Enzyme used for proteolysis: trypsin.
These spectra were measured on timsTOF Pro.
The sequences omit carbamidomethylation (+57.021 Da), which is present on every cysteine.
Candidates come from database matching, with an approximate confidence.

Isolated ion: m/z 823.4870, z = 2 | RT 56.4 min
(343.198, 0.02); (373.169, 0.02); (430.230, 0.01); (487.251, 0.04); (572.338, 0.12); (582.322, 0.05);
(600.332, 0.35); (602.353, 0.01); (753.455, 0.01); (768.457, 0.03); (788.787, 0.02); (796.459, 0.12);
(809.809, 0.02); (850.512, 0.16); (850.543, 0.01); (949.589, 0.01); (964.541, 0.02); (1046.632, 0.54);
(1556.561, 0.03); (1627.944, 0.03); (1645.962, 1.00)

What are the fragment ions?
1645.962 -> precursor+, 1046.632 -> y10+, 600.332 -> b6+, 850.512 -> y8+, 796.459 -> b8+, 572.338 -> a6+, 582.322 -> b6-H2O+, 487.251 -> b5+, 768.457 -> a8+, 964.541 -> b10+, 373.169 -> int(DSGI), 343.198 -> b3+, 949.589 -> y9+, 430.230 -> b4+, 753.455 -> y7+

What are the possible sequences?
{"KVDSGIPVPAPTVLPR": 0.99}

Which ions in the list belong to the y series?
y7, y8, y9 and y10.

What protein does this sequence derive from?
LOW QUALITY PROTEIN: macrophage mannose receptor 1-like (LOC123726642, A0ABM3CT58, Salmo salar), residues 1065 to 1080; it is shared, with other genes numbering 4.

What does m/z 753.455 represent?
m/z 753.455: y7+, the last 7 residues (APTVLPR), charge 1+.

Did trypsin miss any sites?
missed=1; after K1.